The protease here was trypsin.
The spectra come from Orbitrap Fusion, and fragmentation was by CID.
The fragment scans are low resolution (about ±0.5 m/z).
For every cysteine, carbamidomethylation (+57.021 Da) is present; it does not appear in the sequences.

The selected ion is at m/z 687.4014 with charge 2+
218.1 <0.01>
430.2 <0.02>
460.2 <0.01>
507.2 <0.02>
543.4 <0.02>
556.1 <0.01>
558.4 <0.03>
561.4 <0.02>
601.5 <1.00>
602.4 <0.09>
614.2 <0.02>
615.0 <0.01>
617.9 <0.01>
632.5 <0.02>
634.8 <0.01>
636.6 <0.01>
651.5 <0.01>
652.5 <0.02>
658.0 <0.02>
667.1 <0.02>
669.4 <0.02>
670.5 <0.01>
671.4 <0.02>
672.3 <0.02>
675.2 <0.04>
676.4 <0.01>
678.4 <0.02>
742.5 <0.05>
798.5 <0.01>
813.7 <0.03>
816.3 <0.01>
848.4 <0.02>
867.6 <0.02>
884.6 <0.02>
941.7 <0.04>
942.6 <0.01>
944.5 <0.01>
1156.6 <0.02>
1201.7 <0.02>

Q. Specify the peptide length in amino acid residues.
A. 14 residues.

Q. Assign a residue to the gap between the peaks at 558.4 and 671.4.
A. It works out to 113.0, which fits leucine or isoleucine (L/I) (residue mass 113.1).

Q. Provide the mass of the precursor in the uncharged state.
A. 1372.788 Da, found by subtracting 1.00728 from the m/z and multiplying the difference by 2.

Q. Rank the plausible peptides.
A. TAPYGAAAIQVLAK - 0.99

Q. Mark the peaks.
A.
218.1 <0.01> ?
430.2 <0.02> ?
460.2 <0.01> ?
507.2 <0.02> ?
543.4 <0.02> ?
556.1 <0.01> ?
558.4 <0.03> y5
561.4 <0.02> b6
601.5 <1.00> y12 2+
602.4 <0.09> ?
614.2 <0.02> ?
615.0 <0.01> ?
617.9 <0.01> ?
632.5 <0.02> ?
634.8 <0.01> ?
636.6 <0.01> ?
651.5 <0.01> ?
652.5 <0.02> ?
658.0 <0.02> ?
667.1 <0.02> ?
669.4 <0.02> ?
670.5 <0.01> ?
671.4 <0.02> y6
672.3 <0.02> ?
675.2 <0.04> a8
676.4 <0.01> ?
678.4 <0.02> ?
742.5 <0.05> y7
798.5 <0.01> ?
813.7 <0.03> y8
816.3 <0.01> ?
848.4 <0.02> ?
867.6 <0.02> y9-NH3
884.6 <0.02> y9
941.7 <0.04> y10
942.6 <0.01> y10 13C
944.5 <0.01> ?
1156.6 <0.02> b12
1201.7 <0.02> y12

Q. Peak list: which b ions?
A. b6 and b12.

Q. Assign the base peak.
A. m/z 601.5 represents y12 2+, namely the last 12 residues (PYGAAAIQVLAK), charge 2+.

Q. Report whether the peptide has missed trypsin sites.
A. Missed cleavages: none.